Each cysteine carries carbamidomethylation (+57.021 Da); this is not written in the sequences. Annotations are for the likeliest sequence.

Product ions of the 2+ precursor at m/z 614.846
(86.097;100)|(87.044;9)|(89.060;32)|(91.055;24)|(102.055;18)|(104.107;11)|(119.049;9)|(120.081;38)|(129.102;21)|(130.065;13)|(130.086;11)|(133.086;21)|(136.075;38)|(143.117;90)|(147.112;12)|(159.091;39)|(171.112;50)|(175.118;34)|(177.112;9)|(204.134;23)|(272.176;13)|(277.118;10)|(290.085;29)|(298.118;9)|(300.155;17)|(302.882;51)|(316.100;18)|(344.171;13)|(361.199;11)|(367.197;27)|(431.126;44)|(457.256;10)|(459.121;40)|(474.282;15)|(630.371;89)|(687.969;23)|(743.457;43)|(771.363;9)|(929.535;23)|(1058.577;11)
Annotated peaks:
175.118 y1 +R
361.199 y2 +W
474.282 y3 +I
630.371 y5 +GV
743.457 y6 +L
929.535 y7 +W
1058.577 y8 +E
171.112 b2 +GL
300.155 b3 +E
344.171 y2-17
457.256 y3-17
143.117 a2
86.097 imm. L/I
102.055 imm. E
159.091 imm. W
Rank 1: GLEWLGVIWR, 99%
Molecular formula: C60H89N15O13
Theoretical neutral mass: 1227.6764 Da
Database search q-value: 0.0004
Stretches of unproven order: G1-L2, G6-V7

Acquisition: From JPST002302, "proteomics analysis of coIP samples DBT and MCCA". The material is from Mus musculus. Conditions of this sample: genotype: wild type; treatment: IgG control pull-down. The proteins were cleaved with trypsin. Precursors were fragmented using HCD; instrument: Q Exactive.